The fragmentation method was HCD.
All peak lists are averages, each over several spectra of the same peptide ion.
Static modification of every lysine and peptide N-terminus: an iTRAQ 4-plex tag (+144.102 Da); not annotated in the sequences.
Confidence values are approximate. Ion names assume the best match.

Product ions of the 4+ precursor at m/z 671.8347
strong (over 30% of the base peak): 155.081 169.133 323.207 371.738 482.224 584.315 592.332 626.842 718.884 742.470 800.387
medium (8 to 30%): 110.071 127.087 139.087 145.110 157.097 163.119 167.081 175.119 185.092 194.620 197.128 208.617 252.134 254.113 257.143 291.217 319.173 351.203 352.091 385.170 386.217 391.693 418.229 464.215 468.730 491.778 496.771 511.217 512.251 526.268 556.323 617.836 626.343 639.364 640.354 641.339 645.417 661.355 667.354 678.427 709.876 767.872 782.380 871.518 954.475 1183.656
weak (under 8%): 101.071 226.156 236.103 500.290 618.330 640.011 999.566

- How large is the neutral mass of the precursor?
  Take the m/z, subtract 1.00728, multiply what remains by 4, and you get 2683.310 Da.

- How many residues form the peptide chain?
  Peptide length = 23 residues.

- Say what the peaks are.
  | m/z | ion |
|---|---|
| 101.071 | immonium Q |
| 127.087 | int(PG-CO) |
| 145.110 | tag ion |
| 155.081 | int(PG) |
| 157.097 | int(SP-CO) |
| 167.081 | int(SP-H2O) |
| 169.133 | int(PV-CO) |
| 175.119 | y1 |
| 185.092 | int(SP) |
| 197.128 | int(PV) |
| 252.134 | int(PGP) |
| 319.173 | b2 |
| 351.203 | int(PGPV) |
| 352.091 | int(PSS(ph)) |
| 371.738 | y5 2+ |
| 385.170 | int(PATD) |
| 482.224 | int(PPATD) |
| 491.778 | y7-NH3 2+ |
| 500.290 | y7 2+ |
| 512.251 | y12 3+ |
| 556.323 | a5 |
| 584.315 | b5 |
| 592.332 | y9 2+ |
| 626.842 | y10-H3PO4 2+ |
| 645.417 | y4 |
| 718.884 | y12-H3PO4 2+ |
| 742.470 | y5 |
| 767.872 | y12 2+ |
| 782.380 | b7-H2O |
| 800.387 | b7 |
| 871.518 | y6 |
| 954.475 | b9 |
| 999.566 | y7 |
| 1183.656 | y9 |

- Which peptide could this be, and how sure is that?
  1. SSPPATDPGPVPSS(ph)PSQEPPTKR	probable, 95%

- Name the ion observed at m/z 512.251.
  The ion observed at m/z 512.251 is y12 3+. It represents the last 12 residues (PSSPSQEPPTKR), charge 3+.